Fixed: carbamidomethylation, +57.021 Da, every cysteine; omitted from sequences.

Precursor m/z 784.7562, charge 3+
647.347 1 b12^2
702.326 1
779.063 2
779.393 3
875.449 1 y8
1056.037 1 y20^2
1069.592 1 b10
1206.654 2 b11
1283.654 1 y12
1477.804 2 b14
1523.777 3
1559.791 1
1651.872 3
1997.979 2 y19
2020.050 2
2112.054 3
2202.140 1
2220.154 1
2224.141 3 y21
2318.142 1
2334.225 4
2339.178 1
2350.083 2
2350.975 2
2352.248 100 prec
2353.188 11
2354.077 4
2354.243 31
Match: KIIDESGLNVHSAITLEEAANK
Reliability: 0.90
Could also be: none
Mods: none | Monoisotopic mass: 2351.2333 Da | Intensity explained: 60% | Neutral mass: 2351.247 Da | Residues the ladder does not order: D4-V10, A13-I14, T15-K22

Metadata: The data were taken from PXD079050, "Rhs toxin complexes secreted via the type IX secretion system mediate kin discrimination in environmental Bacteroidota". The sample derives from Chryseobacterium nematophagum. The sample: material: culture supernatant (secreted proteins); time: overnight culture; extract: TCA precipitation. The proteins were cleaved with trypsin. Instrument | timsTOF HT.